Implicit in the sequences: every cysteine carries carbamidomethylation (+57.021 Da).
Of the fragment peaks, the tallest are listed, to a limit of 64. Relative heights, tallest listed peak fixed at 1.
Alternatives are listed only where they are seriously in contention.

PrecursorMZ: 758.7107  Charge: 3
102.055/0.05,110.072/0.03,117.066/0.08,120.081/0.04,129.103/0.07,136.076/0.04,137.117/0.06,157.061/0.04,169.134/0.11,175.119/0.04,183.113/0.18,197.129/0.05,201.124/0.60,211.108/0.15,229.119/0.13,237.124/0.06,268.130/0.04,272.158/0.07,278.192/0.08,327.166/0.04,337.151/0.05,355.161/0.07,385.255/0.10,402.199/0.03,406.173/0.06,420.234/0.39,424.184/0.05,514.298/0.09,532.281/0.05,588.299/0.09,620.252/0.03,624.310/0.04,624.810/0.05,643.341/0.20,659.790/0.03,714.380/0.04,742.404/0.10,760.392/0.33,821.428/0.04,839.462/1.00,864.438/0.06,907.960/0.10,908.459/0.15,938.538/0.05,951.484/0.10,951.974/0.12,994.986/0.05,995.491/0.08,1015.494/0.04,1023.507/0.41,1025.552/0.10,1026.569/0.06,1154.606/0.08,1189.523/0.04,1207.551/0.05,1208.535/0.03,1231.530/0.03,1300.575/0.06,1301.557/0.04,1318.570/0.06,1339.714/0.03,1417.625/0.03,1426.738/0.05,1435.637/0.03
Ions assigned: 839.462 y7, 201.124 a2, 1023.507 y20(2+), 420.234 y7(2+), 643.341 y5, 211.108 b2-18, 908.459 y17(2+) 13C, 229.119 b2, 169.134 internal VP-28, 951.484 y18(2+), 1025.552 y9, 742.404 y6, 385.255 y3, 907.960 y17(2+), 514.298 y4, 1154.606 y10, 995.491 y19(2+) 13C, 355.161 b4-18, 864.438 y16(2+), 1318.570 b14-18, 938.538 y8, 102.055 a1, 197.129 internal VP, 994.986 y19(2+), 1426.738 y13, 268.130 b3-18, 175.119 y1, 1339.714 y12, 1417.625 b15-18, 402.199 internal SGKE, 1231.530 b13-18, 659.790 b14-18(2+), 1435.637 b15
Top candidate: EVGSSSSDVSGKESVPVEEPLR
Certainty: near certain
Modifications: none | Formula: C94H156N26O39 | Mass error: +3.5 ppm | Explained intensity: 69% | Cleavages seen: 16 of 21 | Source protein: Calmodulin-regulated spectrin-associated protein 1 (CAMSAP1, Q5T5Y3) | Position in protein: 1207-1228 | Species: Homo sapiens | Measured neutral mass: 2273.110 Da | Order taken from the database: E1-V2, S7-V9, G11-K12, P20-L21

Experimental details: The sample was prepared from Homo sapiens. Sample details: extract: whole proteome; method: triplex SILAC (light/medium/heavy), basic reversed-phase fractionation, Q Exactive; silac mix: light DMSO, medium lenalidomide 1 uM, heavy lenalidomide 10 uM; fraction: 09. Digestion was done with trypsin. The peptide ions were fragmented by HCD.